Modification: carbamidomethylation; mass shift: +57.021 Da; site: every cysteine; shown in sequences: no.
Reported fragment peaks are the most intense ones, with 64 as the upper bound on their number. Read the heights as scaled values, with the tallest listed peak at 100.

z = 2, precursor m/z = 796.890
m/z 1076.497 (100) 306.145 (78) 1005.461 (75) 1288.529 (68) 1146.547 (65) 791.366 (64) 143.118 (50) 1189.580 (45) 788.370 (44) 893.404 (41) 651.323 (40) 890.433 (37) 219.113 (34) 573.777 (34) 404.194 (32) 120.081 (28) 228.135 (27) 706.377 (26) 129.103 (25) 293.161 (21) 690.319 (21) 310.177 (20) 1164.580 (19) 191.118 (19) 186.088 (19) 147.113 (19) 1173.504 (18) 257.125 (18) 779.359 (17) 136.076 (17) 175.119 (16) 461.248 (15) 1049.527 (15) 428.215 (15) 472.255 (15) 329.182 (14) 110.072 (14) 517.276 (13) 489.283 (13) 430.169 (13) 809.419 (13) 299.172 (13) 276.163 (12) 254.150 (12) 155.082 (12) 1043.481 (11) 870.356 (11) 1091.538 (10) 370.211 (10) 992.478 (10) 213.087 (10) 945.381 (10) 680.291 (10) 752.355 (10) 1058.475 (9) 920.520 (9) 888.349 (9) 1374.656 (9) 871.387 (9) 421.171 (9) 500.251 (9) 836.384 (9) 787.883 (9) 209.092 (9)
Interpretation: FAGQLADVTNDANTR
Confidence: 0.99
Molecular formula: C66H105N21O25
Residues the ladder does not order: F1-A2, G3-Q4, N10-D11, A12-N13
What each peak is:
m/z 1076.497 (100)[y10] 306.145 (78)[unassigned] 1005.461 (75)[y9] 1288.529 (68)[unassigned] 1146.547 (65)[unassigned] 791.366 (64)[y7] 143.118 (50)[unassigned] 1189.580 (45)[y11] 788.370 (44)[prec-NH3^2+] 893.404 (41)[unassigned] 651.323 (40)[unassigned] 890.433 (37)[y8] 219.113 (34)[b2] 573.777 (34)[unassigned] 404.194 (32)[b4] 120.081 (28)[immonium F] 228.135 (27)[unassigned] 706.377 (26)[unassigned] 129.103 (25)[unassigned] 293.161 (21)[unassigned] 690.319 (21)[y6] 310.177 (20)[unassigned] 1164.580 (19)[unassigned] 191.118 (19)[a2] 186.088 (19)[unassigned] 147.113 (19)[unassigned] 1173.504 (18)[unassigned] 257.125 (18)[int(AGQ)] 779.359 (17)[unassigned] 136.076 (17)[unassigned] 175.119 (16)[y1] 461.248 (15)[y4] 1049.527 (15)[unassigned] 428.215 (15)[int(QLAD)] 472.255 (15)[unassigned] 329.182 (14)[unassigned] 110.072 (14)[unassigned] 517.276 (13)[b5] 489.283 (13)[a5] 430.169 (13)[unassigned] 809.419 (13)[unassigned] 299.172 (13)[int(GQL)] 276.163 (12)[y2] 254.150 (12)[unassigned] 155.082 (12)[unassigned] 1043.481 (11)[unassigned] 870.356 (11)[unassigned] 1091.538 (10)[unassigned] 370.211 (10)[int(AGQL)] 992.478 (10)[unassigned] 213.087 (10)[unassigned] 945.381 (10)[unassigned] 680.291 (10)[unassigned] 752.355 (10)[unassigned] 1058.475 (9)[unassigned] 920.520 (9)[unassigned] 888.349 (9)[unassigned] 1374.656 (9)[y13] 871.387 (9)[unassigned] 421.171 (9)[unassigned] 500.251 (9)[b5-NH3] 836.384 (9)[unassigned] 787.883 (9)[prec-H2O^2+] 209.092 (9)[unassigned]

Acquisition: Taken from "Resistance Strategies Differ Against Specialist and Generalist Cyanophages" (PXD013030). Experimental condition: organism: Synechococcus; treatment: cyanophage infection. For digestion, trypsin was used. The instrument was Q Exactive, and the fragmentation method was HCD.